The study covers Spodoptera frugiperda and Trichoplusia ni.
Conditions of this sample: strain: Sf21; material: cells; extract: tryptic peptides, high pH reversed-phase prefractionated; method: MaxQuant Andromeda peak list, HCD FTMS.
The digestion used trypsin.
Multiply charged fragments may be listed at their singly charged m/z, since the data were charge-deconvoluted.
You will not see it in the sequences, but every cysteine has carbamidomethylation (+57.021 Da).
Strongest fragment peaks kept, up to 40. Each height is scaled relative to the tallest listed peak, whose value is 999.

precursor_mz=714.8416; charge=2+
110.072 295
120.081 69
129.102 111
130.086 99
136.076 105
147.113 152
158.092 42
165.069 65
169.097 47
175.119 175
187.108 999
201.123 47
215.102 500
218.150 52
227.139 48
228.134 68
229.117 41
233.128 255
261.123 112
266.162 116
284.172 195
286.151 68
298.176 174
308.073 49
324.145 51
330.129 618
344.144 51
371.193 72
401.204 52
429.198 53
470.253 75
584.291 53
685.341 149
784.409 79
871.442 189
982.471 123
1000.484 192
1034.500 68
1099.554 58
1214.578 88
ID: DVDVESVTNWHK, 99%
Modified residues: none
Formula: C62H93N17O22
Matched intensity: 75%
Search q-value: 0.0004
Matched peaks: 147.113 [y1] | 284.172 [y2] | 470.253 [y3] | 584.291 [y4] | 685.341 [y5] | 784.409 [y6] | 871.442 [y7] | 1000.484 [y8] | 1099.554 [y9] | 1214.578 [y10] | 215.102 [b2] | 330.129 [b3] | 429.198 [b4] | 129.102 [y1-H2O] | 130.086 [y1-NH3] | 266.162 [y2-H2O] | 982.471 [y8-H2O] | 187.108 [a2] | 401.204 [a4] | 201.123 [internal-VT] | 229.117 [internal-VE] | 324.145 [internal-WH] | 344.144 [internal-DVE] | 110.072 [H immonium]